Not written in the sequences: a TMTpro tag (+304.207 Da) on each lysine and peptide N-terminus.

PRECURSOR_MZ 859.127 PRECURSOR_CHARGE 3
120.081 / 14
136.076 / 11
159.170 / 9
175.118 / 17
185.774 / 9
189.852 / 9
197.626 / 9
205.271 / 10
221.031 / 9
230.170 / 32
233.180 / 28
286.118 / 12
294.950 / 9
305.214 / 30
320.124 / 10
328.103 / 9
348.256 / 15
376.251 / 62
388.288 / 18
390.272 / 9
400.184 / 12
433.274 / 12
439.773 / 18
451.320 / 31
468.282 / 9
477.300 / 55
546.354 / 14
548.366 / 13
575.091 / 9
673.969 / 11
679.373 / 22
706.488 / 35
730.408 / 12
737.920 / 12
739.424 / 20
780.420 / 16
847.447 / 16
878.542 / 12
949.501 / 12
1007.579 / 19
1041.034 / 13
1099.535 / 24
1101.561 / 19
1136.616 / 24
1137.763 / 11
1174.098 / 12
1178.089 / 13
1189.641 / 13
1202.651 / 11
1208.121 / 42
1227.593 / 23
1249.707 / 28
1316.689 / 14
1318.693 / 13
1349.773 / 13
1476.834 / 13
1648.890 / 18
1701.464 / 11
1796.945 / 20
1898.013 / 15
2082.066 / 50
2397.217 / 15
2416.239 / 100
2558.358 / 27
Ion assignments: 451.32 = y1 +K; 706.49 = y3 +RV; 878.54 = y5 +GD; 439.77 = y5++; 1007.58 = y6 +E; 1136.62 = y7 +E; 1249.71 = y8 +L; 1476.83 = y10 +QV; 1648.89 = y12 +GD; 376.25 = b1 +A; 477.30 = b2 +T; 679.37 = b3 +W(+15.99); 780.42 = b4 +T; 1099.54 = b7 +FGD; 1227.59 = b8 +Q; 730.41 = y10-NH3++; 2082.07 = y15-NH3; 1041.03 = y15-H2O++; 348.26 = a1; 320.12 = int. FGD; 400.18 = int. GDQV; 120.08 = F immonium; 305.21 = whole tag
Plausible peptides:
1. ATW(+15.99)TFGDQVLEEGDRVK (fairly confident, 90%)
Molecular formula: C102[13C]14H181N25[15N]4O36
Monoisotopic mass: 2574.3575 Da
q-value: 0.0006
From protein: Titin (Ttn, A2ASS6)
Protein positions: 15215-15231
Species: Mus musculus
Measured neutral mass: 2574.359 Da
Residues the ladder does not order: G6-D7, G13-D14, R15-V16

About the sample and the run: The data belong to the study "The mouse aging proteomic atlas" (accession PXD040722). Taxon: Mus musculus. Sample conditions: strain: C57BL/6J; genotype: wild type; mixed in run: ages 6, 15, 24 and 30 months. The protease here was trypsin. The mass spectrometer used for acquisition was Orbitrap Fusion Lumos.